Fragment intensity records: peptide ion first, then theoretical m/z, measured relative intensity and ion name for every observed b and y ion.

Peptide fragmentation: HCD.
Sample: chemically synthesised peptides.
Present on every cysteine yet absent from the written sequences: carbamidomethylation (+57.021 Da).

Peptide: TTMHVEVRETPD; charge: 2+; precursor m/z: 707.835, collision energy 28
* 541.267 | 999 [y9²⁺]
* 944.468 | 925 [y8]
* 845.400 | 826 [y7]
* 231.098 | 709 [y2]
* 592.790 | 418 [b10²⁺]
* 471.202 | 413 [b4]
* 1081.527 | 379 [y9]
* 606.788 | 357 [y10²⁺]
* 570.270 | 284 [b5]
* 1184.573 | 274 [b10]
* 716.357 | 227 [y6]
* 542.266 | 195 [b9²⁺]
* 1212.568 | 176 [y10]
* 203.103 | 162 [b2]
* 617.289 | 155 [y5]
* 657.311 | 132 [y11²⁺]
* 1083.525 | 77 [b9]
* 332.145 | 66 [y3]
* 798.381 | 47 [b7]

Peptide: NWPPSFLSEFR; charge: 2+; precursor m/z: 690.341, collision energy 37
* 982.499 | 999 [y8]
* 1079.552 | 968 [y9]
* 540.280 | 779 [y9²⁺]
* 885.446 | 427 [y7]
* 175.119 | 352 [y1]
* 491.753 | 334 [y8²⁺]
* 322.187 | 275 [y2]
* 798.414 | 259 [y6]
* 538.262 | 218 [y4]
* 651.346 | 197 [y5]

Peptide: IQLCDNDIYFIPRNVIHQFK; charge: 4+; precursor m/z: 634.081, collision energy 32
* 781.436 | 999 [y12²⁺]
* 699.904 | 553 [y11²⁺]
* 242.150 | 356 [b2]
* 569.828 | 310 [y9²⁺]
* 859.361 | 219 [b7]
* 626.370 | 208 [y10²⁺]
* 837.978 | 153 [y13²⁺]
* 559.299 | 142 [y4]
* 895.491 | 107 [y14²⁺]
* 355.234 | 106 [b3]
* 147.113 | 99 [y1]
* 294.181 | 97 [y2]
* 1010.026 | 95 [y16²⁺]
* 771.451 | 76 [y6]
* 1138.648 | 62 [y9]
* 422.240 | 60 [y3]
* 515.265 | 60 [b4]
* 635.344 | 57 [y15³⁺]
* 952.513 | 48 [y15²⁺]
* 521.293 | 45 [y12³⁺]
* 1090.041 | 36 [y17²⁺]
* 727.030 | 31 [y17³⁺]
* 187.104 | 19 [y4³⁺]
* 630.292 | 17 [b5]
* 972.445 | 15 [b8]
* 885.494 | 14 [y7]
* 672.383 | 13 [y5]
* 380.221 | 10 [y9³⁺]

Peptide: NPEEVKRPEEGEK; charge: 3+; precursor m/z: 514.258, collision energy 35
* 665.336 | 999 [y11²⁺]
* 713.862 | 940 [y12²⁺]
* 600.815 | 747 [y10²⁺]
* 536.293 | 412 [y9²⁺]
* 147.113 | 383 [y1]
* 688.315 | 293 [y6]
* 422.712 | 265 [y7²⁺]
* 486.759 | 226 [y8²⁺]
* 212.103 | 216 [b2]
* 333.177 | 196 [y3]